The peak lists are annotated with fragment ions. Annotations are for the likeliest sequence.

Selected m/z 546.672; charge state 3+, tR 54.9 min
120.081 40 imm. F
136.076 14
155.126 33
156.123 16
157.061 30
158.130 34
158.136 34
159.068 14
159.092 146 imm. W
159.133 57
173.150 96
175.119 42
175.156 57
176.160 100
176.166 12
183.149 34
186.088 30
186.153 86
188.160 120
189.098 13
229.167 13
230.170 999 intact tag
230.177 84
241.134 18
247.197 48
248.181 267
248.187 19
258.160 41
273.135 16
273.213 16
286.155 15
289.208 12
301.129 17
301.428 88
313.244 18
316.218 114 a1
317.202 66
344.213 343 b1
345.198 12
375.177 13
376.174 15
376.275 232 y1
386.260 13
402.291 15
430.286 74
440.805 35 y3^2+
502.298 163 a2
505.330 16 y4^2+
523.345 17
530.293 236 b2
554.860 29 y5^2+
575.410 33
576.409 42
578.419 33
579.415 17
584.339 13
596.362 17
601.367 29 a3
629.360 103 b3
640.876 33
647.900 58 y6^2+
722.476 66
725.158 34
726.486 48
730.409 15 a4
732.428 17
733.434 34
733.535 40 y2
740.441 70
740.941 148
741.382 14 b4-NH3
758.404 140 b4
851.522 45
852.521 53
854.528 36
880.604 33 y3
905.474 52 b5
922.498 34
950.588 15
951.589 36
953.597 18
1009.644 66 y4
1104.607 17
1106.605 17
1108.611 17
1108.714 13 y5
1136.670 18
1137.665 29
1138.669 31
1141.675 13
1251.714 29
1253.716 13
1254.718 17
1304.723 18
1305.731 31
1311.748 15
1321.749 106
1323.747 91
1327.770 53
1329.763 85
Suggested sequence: (tmt)-NWVEFK(tmt)K(tmt)
Confidence: 0.99
Share of listed intensity explained: 48% | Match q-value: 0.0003 | Protein: Activity-regulated cytoskeleton-associated protein (Arc, Q9WV31) | Residues: 263-269 | Taxon: Mus musculus

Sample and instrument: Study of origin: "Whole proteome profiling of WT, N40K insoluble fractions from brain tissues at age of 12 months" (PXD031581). Organism of origin: Mus musculus. Sample details: run type: fraction series; material: hippocampus; time: 12 months of age; extract: RIPA-insoluble fraction (8 M urea, 2% SDS); tmt mix: wild type and N40K transgenic; fraction: 32. Proteins were subjected to digestion with trypsin. Precursors were fragmented using HCD; instrument: Q Exactive HF.